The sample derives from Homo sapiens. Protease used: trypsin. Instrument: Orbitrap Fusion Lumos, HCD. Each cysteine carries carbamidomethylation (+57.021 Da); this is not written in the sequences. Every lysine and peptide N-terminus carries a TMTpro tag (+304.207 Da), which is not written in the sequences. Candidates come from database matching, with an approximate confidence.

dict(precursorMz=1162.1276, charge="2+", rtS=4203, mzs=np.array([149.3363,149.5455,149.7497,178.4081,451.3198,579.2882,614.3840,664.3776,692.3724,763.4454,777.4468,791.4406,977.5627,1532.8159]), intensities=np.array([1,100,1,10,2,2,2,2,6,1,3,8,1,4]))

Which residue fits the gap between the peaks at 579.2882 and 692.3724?
The residue mass of leucine or isoleucine (L/I) is 113.0841, which matches the gap of 113.0842.

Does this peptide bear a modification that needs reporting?
None.

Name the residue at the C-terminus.
Lysine, K.

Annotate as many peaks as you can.
451.3198 y1+, 579.2882 b2+, 614.3840 y2+, 664.3776 a3+, 692.3724 b3+, 763.4454 a4+, 777.4468 y3+, 791.4406 b4+, 977.5627 y5+, 1532.8159 y10+

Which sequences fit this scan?
CNLVPTDEITVYYK (confidence 0.99)

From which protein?
Isoleucine--tRNA ligase, cytoplasmic (IARS1, P41252), residues 1001 to 1014.